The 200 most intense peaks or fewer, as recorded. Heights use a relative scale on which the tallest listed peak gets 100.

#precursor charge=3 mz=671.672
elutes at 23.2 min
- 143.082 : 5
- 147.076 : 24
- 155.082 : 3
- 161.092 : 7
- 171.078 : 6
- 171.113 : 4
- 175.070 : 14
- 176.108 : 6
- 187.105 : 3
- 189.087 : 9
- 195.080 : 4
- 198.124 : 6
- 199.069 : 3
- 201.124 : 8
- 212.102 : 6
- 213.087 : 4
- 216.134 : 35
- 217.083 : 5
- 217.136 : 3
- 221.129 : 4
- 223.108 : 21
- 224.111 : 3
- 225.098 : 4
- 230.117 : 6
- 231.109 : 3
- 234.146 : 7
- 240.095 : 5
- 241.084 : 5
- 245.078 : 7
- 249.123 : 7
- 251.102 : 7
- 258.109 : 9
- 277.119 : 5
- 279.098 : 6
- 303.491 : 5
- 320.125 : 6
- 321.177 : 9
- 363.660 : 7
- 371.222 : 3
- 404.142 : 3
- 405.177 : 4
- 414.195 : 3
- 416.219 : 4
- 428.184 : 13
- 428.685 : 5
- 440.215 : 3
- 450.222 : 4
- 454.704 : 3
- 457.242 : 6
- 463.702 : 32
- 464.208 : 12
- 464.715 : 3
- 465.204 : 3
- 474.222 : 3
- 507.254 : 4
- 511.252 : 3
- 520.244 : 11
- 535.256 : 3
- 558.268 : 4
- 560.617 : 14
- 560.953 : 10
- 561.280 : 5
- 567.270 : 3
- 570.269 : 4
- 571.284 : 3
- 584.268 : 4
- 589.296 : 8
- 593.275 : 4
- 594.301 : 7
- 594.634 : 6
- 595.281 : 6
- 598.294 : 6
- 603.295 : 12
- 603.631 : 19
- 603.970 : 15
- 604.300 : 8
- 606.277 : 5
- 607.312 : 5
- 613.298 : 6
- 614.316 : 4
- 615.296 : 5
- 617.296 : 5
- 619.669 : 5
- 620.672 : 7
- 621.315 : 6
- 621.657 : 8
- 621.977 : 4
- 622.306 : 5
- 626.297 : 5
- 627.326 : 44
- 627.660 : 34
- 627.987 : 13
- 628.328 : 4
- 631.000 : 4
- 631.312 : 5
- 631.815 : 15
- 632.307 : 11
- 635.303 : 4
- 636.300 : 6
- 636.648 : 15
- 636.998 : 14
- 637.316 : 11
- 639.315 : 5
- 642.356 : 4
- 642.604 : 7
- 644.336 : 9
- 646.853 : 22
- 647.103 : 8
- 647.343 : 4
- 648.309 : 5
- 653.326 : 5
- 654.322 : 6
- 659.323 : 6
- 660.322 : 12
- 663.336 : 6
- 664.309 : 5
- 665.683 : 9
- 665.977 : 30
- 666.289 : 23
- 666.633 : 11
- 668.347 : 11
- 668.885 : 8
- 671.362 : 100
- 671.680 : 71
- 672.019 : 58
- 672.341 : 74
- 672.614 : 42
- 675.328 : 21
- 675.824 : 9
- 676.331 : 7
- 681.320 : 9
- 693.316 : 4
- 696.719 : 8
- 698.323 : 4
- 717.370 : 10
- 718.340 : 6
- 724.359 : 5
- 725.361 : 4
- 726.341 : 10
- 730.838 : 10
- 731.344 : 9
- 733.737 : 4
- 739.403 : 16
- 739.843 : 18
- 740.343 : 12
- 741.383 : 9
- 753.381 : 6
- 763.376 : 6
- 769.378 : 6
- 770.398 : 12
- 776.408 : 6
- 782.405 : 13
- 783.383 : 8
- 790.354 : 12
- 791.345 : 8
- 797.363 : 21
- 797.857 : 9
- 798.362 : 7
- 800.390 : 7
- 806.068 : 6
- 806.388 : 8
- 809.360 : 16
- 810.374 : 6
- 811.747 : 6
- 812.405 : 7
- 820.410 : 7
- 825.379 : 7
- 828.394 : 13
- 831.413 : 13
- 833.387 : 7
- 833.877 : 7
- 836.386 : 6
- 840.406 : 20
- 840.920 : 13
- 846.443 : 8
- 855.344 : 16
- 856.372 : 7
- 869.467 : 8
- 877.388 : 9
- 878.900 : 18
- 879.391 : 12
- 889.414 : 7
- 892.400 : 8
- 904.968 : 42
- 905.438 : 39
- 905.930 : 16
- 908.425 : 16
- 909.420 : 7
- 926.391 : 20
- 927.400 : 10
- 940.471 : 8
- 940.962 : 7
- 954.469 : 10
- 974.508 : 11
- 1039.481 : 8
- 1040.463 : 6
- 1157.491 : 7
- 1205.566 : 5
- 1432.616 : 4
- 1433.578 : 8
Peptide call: SHRESEEALQKRLDEVS
How sure: very likely, 90%
Chemical formula: C82H137N27O32 | Calculated monoisotopic mass: 2011.9923 Da | Protein: Ribosome-binding protein 1 (RRBP1, Q9P2E9) | Residues whose order the peaks leave open: S1-H2, R3-E6, R12-D14, E15-V16
Peaks accounted for:
  463.702 b(8)²⁺
  926.391 b(8)
  840.406 b(14)²⁺
  855.344 b(7)
  831.413 b(14)-H2O²⁺
  428.184 b(7)²⁺
  464.208 b(8)²⁺ M+1
  520.244 b(9)²⁺
  974.508 y(8)
  717.370 b(12)-H2O²⁺
  954.469 b(16)²⁺
  927.400 b(8) M+1
  644.336 y(11)²⁺
  1039.481 b(9)
  363.660 b(6)²⁺
  648.309 b(11)²⁺
  639.315 b(11)-H2O²⁺
  428.685 b(7)²⁺ M+1
  584.268 b(10)²⁺
  225.098 b(2)
  187.105 y(2)-H2O

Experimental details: Organism: Homo sapiens. Experimental condition: material: blood serum; clinical group: healthy; extract: endogenous peptides (below 10 kDa ultrafiltrate, C18 desalted). These peptides were analyzed without prior protease digestion. These spectra were measured on Q Exactive HF.